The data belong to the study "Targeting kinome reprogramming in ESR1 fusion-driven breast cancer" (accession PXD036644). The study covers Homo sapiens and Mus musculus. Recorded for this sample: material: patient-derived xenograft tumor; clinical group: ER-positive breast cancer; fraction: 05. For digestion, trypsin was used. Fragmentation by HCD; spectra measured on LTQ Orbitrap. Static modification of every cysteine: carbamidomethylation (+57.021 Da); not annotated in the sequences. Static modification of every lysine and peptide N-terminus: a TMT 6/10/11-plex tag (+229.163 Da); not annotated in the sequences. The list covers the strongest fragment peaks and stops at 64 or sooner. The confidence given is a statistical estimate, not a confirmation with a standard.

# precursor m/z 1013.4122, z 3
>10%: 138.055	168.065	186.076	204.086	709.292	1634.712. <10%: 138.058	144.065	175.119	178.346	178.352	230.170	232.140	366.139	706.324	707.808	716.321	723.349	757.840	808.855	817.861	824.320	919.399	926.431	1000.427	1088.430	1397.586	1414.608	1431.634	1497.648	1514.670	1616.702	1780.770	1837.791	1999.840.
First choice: N[Glycan:HexNAc4Hex4Fuc1]YTDCTSEGR
Assignment confidence: 0.90
Precursor mass error: -0.6 ppm
Backbone bonds with an ion: 5 of 9
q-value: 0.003
Order taken from the database: Y2-T3, C5-E8
Assigned peaks: 138.055 (ox HexNAc fragment); 204.086 (ox HexNAc); 168.065 (ox HexNAc-2H2O); 186.076 (ox HexNAc-H2O); 709.292 (y6); 1634.712 (Y1); 144.065 (ox HexNAc fragment); 817.861 (Y1(2+)); 366.139 (ox HexHexNAc); 1431.634 (Y0); 919.399 (Y2(2+)); 230.170 (intact tag); 1780.770 (Y1+Fuc); 232.140 (y2); 716.321 (Y0(2+)); 1837.791 (Y2); 175.119 (y1); 1088.430 (y9); 1999.840 (Y3); 723.349 (b4); 824.320 (y7); 1000.427 (Y3(2+)); 706.324 (b4-NH3)